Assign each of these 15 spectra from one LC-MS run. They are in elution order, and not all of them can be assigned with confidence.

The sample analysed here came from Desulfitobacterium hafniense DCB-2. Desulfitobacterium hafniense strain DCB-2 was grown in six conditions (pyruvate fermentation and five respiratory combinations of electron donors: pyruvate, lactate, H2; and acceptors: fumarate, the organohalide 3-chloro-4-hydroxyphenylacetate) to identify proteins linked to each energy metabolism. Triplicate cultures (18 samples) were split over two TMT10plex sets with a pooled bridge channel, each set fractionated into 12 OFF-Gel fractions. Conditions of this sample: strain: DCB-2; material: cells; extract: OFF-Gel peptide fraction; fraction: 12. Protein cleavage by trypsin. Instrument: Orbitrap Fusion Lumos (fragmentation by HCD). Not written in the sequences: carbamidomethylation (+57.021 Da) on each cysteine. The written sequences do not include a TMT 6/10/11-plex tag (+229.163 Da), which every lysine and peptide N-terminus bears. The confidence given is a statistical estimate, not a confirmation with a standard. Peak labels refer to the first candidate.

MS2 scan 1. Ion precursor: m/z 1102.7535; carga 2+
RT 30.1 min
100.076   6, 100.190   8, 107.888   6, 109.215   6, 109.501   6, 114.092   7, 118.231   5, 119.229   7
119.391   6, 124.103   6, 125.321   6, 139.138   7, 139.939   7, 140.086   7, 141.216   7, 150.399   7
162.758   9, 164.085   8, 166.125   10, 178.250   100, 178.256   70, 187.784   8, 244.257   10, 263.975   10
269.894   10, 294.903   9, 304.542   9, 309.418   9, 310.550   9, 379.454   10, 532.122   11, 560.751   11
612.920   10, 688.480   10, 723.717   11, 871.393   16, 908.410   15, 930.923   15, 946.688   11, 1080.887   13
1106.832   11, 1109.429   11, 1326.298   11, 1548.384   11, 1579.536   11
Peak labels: none
Best candidate: unknown

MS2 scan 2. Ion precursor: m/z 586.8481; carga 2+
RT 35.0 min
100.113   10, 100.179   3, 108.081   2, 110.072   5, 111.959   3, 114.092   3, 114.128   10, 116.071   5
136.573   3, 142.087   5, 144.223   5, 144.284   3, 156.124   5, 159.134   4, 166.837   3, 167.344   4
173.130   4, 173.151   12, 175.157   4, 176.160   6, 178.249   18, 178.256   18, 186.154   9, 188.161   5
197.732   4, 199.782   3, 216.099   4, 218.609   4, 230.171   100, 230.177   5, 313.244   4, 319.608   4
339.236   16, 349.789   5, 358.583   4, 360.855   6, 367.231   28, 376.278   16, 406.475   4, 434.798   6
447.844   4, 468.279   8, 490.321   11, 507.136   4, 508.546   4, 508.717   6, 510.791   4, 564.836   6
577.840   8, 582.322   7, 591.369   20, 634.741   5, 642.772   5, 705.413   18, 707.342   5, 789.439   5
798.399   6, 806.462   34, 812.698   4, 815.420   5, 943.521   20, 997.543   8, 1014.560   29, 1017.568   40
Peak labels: 110.07 is imm(H), 230.17 is tag ion, 339.24 is a_1, 367.23 is b_1, 376.28 is y_1, 468.28 is b_2, 577.84 is p-18^2, 705.41 is y_5, 789.44 is y_6-17, 806.46 is y_6
Best candidate: HTGQGSK
Estimated confidence: 25%

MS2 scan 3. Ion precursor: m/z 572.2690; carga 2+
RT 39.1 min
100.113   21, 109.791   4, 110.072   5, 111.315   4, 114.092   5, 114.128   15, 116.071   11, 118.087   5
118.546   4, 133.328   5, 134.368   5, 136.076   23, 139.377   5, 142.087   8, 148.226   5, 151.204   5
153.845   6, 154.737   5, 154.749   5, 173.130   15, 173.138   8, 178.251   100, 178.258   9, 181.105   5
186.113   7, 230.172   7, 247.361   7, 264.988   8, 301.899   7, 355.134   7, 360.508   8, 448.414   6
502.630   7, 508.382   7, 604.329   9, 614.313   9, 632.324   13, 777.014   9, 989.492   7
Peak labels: none
Best candidate: not identified

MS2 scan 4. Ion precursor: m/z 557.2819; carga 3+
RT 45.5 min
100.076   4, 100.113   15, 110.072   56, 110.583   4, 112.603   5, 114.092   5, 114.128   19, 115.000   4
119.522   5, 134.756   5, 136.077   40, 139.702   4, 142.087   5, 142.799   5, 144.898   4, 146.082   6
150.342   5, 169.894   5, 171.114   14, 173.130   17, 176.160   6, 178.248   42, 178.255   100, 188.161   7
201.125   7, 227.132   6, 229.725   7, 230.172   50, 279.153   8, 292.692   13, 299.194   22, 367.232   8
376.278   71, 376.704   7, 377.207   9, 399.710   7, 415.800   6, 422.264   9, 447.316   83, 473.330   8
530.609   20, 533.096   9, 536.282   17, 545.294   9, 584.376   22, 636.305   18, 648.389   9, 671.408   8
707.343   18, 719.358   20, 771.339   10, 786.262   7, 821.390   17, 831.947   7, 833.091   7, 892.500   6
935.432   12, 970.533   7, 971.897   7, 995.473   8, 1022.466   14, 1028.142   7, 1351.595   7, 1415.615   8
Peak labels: 110.07 is imm(H), 136.08 is imm(Y), 230.17 is tag ion, 292.69 is y_3^2, 376.28 is y_1, 377.21 is b_1, 447.32 is y_2, 584.38 is y_3, 636.31 is b_3-64, 671.41 is y_4, 707.34 is b_4-64, 771.34 is b_4, 821.39 is b_5-64, 935.43 is b_6-64, 970.53 is y_7, 1022.47 is b_7-64
Best candidate: M(+15.99)YCANNSHAK
Estimated confidence: 95%
Chemical formula: C64[13C]8H114N18[15N]2O21S2
Error: +7.2 ppm
Bonds covered: 7 of 9
Order not fixed by the main ion series: Y2-C3

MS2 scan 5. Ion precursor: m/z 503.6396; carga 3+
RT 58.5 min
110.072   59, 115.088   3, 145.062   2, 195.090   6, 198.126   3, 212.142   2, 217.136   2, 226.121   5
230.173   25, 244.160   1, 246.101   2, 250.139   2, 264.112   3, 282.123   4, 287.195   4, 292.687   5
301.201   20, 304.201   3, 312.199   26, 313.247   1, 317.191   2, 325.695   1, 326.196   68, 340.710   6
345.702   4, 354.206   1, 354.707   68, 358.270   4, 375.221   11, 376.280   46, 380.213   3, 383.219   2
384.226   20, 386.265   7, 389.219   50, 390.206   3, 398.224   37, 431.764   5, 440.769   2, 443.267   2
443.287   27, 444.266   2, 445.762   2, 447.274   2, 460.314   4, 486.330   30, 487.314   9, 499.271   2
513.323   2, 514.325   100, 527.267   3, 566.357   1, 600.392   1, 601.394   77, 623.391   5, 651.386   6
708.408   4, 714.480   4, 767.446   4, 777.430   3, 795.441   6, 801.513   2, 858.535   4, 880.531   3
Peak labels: 110.07 is imm(H), 145.06 is int(GS), 195.09 is int(HG), 198.13 is int(PQ-28), 226.12 is int(PQ), 230.17 is tag ion, 244.16 is y_2-17^2, 264.11 is int(HGS-18), 282.12 is int(HGS), 287.20 is b_1, 292.69 is y_3-17^2, 301.20 is y_3^2, 317.19 is b_5-18^2, 326.20 is b_5^2, 345.70 is b_6-18^2, 354.71 is b_6^2, 358.27 is a_2, 375.22 is y_9^3, 376.28 is y_1, 386.27 is b_2, 389.22 is b_7-18^2, 398.22 is b_7^2, 443.29 is b_3, 445.76 is b_8-18^2, 486.33 is y_2-18, 487.31 is y_2-17, 514.33 is b_4, 601.39 is y_3, 623.39 is a_5, 651.39 is b_5, 708.41 is b_6, 714.48 is y_4, 767.45 is a_7, 777.43 is b_7-18, 795.44 is b_7, 801.51 is y_5, 858.54 is y_6
Best candidate: GVGAHGSLPQK
Estimated confidence: 99%
Chemical formula: C61[13C]8H115N17[15N]2O18
Error: +6.2 ppm
Bonds covered: 9 of 10
Order not fixed by the main ion series: P9-Q10

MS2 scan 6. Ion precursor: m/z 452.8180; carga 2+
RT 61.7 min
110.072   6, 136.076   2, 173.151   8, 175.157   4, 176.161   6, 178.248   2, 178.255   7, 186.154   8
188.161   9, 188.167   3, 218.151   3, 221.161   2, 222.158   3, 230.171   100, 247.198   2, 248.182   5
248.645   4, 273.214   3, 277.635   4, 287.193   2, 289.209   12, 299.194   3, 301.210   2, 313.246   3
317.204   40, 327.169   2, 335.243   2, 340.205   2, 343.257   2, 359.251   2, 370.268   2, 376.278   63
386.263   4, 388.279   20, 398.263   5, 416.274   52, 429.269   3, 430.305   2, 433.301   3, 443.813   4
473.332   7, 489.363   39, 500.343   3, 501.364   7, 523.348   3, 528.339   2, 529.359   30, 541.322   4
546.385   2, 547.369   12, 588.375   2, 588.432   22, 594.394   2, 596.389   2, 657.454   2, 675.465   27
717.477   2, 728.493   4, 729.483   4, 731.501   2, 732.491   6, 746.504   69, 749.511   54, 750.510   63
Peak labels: none
Best candidate: unassigned

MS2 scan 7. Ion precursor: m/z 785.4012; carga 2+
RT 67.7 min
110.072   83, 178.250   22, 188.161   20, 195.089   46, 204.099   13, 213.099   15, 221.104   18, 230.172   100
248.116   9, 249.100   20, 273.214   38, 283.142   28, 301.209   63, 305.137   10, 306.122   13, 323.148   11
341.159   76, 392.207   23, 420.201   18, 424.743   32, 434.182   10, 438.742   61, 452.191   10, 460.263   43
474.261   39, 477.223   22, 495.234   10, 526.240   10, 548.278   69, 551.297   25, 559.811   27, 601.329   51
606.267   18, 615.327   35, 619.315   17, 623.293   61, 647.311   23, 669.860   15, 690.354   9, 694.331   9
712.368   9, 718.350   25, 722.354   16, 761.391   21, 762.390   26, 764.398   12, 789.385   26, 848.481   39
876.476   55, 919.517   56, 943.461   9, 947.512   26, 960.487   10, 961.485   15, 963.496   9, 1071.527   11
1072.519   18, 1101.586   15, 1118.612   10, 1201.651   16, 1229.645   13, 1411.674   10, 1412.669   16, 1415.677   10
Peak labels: none
Best candidate: no confident match

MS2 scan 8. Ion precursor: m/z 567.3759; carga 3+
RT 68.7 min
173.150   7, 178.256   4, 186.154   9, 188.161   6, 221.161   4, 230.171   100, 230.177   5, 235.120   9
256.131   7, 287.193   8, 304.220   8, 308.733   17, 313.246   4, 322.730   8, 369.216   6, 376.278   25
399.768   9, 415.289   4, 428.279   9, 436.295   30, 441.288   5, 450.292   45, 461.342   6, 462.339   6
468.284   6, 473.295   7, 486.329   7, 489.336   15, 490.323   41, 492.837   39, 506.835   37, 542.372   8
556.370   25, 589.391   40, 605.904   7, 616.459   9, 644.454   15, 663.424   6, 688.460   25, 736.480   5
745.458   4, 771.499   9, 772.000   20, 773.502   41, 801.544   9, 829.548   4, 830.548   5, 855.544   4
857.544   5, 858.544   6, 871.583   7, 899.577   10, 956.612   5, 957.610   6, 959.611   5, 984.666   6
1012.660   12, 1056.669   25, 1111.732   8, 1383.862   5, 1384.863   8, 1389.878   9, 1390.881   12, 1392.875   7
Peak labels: 230.17 is tag ion, 256.13 is int(PGT), 287.19 is b_1, 322.73 is b_2^2, 369.22 is int(PGTI), 376.28 is y_1, 399.77 is b_4^2, 441.29 is b_5-18^2, 450.29 is b_5^2, 468.28 is int(PGTIV), 473.30 is y_2-17, 490.32 is y_2, 506.84 is b_6^2, 556.37 is b_7^2, 589.39 is y_3, 605.90 is b_8^2, 616.46 is a_2, 644.45 is b_2, 688.46 is y_4, 801.54 is y_5, 871.58 is a_5, 899.58 is b_5, 959.61 is y_7, 984.67 is a_6, 1012.66 is b_6, 1056.67 is y_8, 1111.73 is b_7
Best candidate: GKPGTIVVNK
Estimated confidence: 99%
Chemical formula: C69[13C]12H141N16[15N]3O19
Error: +5.5 ppm
Bonds covered: 9 of 9
Order not fixed by the main ion series: none

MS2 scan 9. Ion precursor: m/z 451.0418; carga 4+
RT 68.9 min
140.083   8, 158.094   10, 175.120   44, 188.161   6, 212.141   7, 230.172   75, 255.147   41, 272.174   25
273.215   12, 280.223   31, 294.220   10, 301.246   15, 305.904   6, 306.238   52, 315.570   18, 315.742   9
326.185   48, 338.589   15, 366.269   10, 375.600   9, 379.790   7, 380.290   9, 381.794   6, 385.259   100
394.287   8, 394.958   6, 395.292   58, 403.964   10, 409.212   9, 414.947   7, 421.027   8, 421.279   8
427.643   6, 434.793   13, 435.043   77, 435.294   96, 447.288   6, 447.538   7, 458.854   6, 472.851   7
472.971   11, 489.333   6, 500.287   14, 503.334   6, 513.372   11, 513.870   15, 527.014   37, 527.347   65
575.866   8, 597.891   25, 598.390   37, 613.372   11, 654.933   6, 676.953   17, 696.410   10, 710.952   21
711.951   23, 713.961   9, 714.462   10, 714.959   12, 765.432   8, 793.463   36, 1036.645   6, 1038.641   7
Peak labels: 158.09 is y_1-17, 175.12 is y_1, 230.17 is tag ion, 255.15 is y_2-17, 272.17 is y_2, 294.22 is b_1^2, 315.57 is b_2^3, 385.26 is y_3, 435.04 is p-64^4, 435.29 is p-64^4+i, 472.85 is b_2^2, 472.97 is b_6^3, 500.29 is y_4, 613.37 is y_5, 696.41 is y_6-64, 793.46 is y_7-64
Best candidate: KKPM(+15.99)IDLPR
Estimated confidence: 95%
Chemical formula: C73[13C]12H148N17[15N]3O19S
Error: +6.5 ppm
Bonds covered: 7 of 8
Order not fixed by the main ion series: P3-M4

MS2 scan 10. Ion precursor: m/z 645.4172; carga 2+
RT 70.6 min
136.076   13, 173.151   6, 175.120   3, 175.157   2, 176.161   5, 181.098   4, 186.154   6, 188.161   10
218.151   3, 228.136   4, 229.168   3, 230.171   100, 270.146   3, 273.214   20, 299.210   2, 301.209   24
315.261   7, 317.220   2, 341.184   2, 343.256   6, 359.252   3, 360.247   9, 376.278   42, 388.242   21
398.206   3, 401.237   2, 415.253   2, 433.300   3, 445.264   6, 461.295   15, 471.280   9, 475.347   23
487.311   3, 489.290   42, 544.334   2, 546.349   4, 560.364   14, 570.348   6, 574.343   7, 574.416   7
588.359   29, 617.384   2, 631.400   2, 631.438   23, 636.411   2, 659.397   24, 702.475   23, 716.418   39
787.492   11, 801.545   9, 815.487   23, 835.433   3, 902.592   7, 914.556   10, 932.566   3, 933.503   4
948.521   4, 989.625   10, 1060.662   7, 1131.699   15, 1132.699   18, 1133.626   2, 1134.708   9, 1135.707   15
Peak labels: 228.14 is int(VAG), 230.17 is tag ion, 273.21 is a_1, 301.21 is b_1, 359.25 is y_1-17, 360.25 is a_2, 376.28 is y_1, 388.24 is b_2, 461.30 is a_3, 471.28 is b_3-18, 475.35 is y_2, 489.29 is b_3, 560.36 is a_4, 570.35 is b_4-18, 574.42 is y_3, 588.36 is b_4, 631.40 is a_5, 631.44 is y_4, 636.41 is p-18^2, 659.40 is b_5, 702.48 is y_5, 716.42 is b_6, 787.49 is a_7, 801.55 is y_6, 815.49 is b_7, 902.59 is y_7, 914.56 is b_8, 989.63 is y_8
Best candidate: ASTVAGVVK
Estimated confidence: 99%
Chemical formula: C52[13C]8H106N12[15N]2O16
Error: +6.1 ppm
Bonds covered: 8 of 8
Order not fixed by the main ion series: none

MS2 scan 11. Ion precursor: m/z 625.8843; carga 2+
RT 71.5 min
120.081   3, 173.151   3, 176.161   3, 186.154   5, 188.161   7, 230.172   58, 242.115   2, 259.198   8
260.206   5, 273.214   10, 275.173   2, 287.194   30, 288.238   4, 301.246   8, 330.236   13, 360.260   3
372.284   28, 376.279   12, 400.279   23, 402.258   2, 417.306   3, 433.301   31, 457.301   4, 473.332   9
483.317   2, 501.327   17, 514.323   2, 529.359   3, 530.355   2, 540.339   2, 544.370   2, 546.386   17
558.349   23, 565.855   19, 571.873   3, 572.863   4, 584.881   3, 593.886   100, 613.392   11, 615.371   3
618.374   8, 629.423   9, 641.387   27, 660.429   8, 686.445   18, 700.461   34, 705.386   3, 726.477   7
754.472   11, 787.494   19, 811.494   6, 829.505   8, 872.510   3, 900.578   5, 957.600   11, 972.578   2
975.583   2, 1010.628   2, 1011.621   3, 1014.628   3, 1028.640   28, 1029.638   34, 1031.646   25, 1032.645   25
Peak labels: 230.17 is tag ion, 259.20 is a_1, 287.19 is b_1, 372.28 is a_2, 376.28 is y_1, 400.28 is b_2, 433.30 is y_2, 473.33 is a_3, 483.32 is b_3-18, 501.33 is b_3, 529.36 is y_3-17, 530.36 is a_4, 540.34 is b_4-18, 546.39 is y_3, 558.35 is b_4, 593.89 is p-64^2, 629.42 is y_4-64, 641.39 is b_5-64, 686.45 is y_5-64, 705.39 is b_5, 754.47 is b_6-64, 787.49 is y_6-64, 811.49 is b_7-64, 900.58 is y_7-64
Best candidate: GLTGM(+15.99)IGK
Estimated confidence: 95%
Chemical formula: C49[13C]8H101N11[15N]2O15S
Error: +5.6 ppm
Bonds covered: 7 of 7
Order not fixed by the main ion series: none

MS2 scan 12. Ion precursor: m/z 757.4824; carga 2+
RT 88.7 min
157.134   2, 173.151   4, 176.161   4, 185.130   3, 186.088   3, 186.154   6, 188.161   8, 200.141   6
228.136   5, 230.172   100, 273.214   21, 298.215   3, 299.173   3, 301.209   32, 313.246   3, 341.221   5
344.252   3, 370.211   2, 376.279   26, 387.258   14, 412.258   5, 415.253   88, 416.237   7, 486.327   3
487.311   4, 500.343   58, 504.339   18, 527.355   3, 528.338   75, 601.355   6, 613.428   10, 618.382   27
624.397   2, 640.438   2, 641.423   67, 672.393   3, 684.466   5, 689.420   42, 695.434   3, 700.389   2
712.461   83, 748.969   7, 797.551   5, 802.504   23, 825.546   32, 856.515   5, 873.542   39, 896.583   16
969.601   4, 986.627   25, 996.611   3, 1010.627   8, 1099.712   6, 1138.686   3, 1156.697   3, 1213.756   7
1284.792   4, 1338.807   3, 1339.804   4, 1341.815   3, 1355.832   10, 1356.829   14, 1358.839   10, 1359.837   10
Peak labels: 157.13 is int(IA-28), 185.13 is int(IA), 186.09 is int(AN), 200.14 is int(NI-28), 228.14 is int(NI), 230.17 is tag ion, 273.21 is a_1, 298.22 is int(IIA), 299.17 is int(IAN), 301.21 is b_1, 341.22 is int(NII), 370.21 is int(AIAN), 376.28 is y_1, 387.26 is a_2, 412.26 is int(NIIA), 415.25 is b_2, 486.33 is y_2-18, 487.31 is y_2-17, 500.34 is a_3, 504.34 is y_2, 528.34 is b_3, 601.36 is y_3-17, 613.43 is a_4, 618.38 is y_3, 624.40 is b_4-17, 641.42 is b_4, 672.39 is y_4-17, 684.47 is a_5, 689.42 is y_4, 695.43 is b_5-17, 712.46 is b_5, 748.97 is p-17^2, 797.55 is a_6, 802.50 is y_5, 825.55 is b_6, 856.52 is y_6-17, 873.54 is y_6, 896.58 is b_7, 969.60 is y_7-17, 986.63 is y_7, 1010.63 is b_8, 1099.71 is y_8, 1138.69 is b_9, 1213.76 is y_9
Best candidate: ANIIAIANQK
Estimated confidence: 99%
Chemical formula: C62[13C]8H122N16[15N]2O18
Error: +7.2 ppm
Bonds covered: 9 of 9
Order not fixed by the main ion series: none

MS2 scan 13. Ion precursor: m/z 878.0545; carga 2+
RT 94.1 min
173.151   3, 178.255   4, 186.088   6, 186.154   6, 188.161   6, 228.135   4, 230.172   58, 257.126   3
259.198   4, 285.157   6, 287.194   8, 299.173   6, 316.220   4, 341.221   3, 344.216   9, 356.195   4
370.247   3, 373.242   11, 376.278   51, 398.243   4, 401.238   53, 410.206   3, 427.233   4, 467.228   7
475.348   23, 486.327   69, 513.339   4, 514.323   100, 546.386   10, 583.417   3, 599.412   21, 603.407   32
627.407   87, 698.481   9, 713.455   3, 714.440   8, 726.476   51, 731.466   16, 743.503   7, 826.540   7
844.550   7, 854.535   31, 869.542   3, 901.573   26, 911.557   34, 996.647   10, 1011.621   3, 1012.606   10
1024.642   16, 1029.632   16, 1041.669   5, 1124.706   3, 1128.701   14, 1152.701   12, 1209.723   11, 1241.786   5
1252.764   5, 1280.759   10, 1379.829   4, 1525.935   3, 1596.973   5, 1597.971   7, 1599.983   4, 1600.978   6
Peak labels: 186.09 is int(QG), 228.14 is int(VQ), 230.17 is tag ion, 257.13 is int(QGA), 259.20 is a_1, 285.16 is int(VQG), 287.19 is b_1, 299.17 is int(QGL), 316.22 is a_2, 341.22 is int(IVQ), 344.22 is b_2, 356.20 is int(GLQG), 373.24 is a_3, 376.28 is y_1, 398.24 is int(IVQG), 401.24 is b_3, 427.23 is int(QGLQ), 475.35 is y_2, 486.33 is a_4, 514.32 is b_4, 546.39 is y_3, 599.41 is a_5, 603.41 is y_4, 627.41 is b_5, 698.48 is a_6, 714.44 is y_5-17, 726.48 is b_6, 731.47 is y_5, 826.54 is a_7, 844.55 is y_6, 854.54 is b_7, 869.54 is p-17^2, 901.57 is y_7, 911.56 is b_8, 996.65 is a_9, 1012.61 is y_8-17, 1024.64 is b_9, 1029.63 is y_8, 1124.71 is a_10, 1128.70 is y_9, 1152.70 is b_10, 1209.72 is b_11, 1241.79 is y_10, 1252.76 is a_12, 1280.76 is b_12, 1379.83 is b_13
Best candidate: GGGIIVQGLQGAVK
Estimated confidence: 99%
Chemical formula: C73[13C]8H141N19[15N]2O21
Error: +7.1 ppm
Bonds covered: 13 of 13
Order not fixed by the main ion series: none

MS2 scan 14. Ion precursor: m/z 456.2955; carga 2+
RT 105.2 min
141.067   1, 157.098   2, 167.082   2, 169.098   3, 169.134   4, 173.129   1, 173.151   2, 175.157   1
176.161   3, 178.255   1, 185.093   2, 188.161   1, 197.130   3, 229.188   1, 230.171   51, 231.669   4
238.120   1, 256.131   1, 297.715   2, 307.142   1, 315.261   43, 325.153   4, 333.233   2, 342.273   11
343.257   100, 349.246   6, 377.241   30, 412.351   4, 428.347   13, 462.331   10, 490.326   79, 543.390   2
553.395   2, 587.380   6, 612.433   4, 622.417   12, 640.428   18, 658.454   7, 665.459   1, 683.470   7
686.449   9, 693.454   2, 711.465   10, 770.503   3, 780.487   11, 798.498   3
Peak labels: none
Best candidate: not identified

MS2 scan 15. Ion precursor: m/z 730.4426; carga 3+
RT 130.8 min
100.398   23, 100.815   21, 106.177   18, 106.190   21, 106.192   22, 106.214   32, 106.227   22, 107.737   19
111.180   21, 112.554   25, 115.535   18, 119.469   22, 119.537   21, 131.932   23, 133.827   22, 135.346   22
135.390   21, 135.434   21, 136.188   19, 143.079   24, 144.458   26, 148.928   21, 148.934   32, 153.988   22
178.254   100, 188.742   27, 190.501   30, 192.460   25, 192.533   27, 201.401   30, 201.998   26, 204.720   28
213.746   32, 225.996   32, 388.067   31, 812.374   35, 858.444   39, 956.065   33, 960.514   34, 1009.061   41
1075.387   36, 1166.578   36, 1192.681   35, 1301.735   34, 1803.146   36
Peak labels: none
Best candidate: unknown